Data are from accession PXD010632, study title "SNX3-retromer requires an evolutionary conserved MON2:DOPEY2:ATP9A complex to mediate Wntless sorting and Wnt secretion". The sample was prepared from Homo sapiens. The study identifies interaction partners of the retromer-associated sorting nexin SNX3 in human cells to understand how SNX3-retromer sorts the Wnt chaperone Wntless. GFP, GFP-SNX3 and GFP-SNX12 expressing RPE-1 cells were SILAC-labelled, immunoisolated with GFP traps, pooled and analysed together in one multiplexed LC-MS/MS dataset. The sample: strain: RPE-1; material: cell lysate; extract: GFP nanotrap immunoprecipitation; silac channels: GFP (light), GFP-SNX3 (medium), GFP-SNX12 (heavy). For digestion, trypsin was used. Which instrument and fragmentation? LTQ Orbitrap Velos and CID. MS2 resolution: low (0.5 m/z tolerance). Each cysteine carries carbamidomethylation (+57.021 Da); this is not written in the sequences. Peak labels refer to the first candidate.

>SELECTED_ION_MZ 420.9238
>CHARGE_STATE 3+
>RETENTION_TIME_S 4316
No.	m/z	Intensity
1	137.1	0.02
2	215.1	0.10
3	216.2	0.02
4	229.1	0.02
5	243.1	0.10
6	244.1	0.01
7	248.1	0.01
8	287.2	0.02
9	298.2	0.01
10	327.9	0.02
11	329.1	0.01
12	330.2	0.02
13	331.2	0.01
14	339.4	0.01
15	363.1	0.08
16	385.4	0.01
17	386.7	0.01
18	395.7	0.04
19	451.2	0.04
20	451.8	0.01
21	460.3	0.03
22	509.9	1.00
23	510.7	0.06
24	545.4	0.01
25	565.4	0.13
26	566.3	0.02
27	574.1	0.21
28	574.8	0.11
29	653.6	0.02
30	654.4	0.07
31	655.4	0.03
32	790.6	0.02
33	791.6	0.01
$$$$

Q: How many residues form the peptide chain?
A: Length: 11 residues.

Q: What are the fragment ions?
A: y(6) at 654.4, y(6)^2+ at 327.9, y(7)^2+ +K(+8) at 395.7, y(8)^2+ +E at 460.3, y(9)^2+ +V at 509.9, y(10)^2+ +E at 574.1, b(2) +IE at 243.1, y(1)-18 at 137.1, y(10)-18^2+ at 565.4, a(2) at 215.1, y(6) iso1 at 655.4

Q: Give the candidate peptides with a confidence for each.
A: IEVEK(+8)PFAIAK(+8)
ID confidence: 99%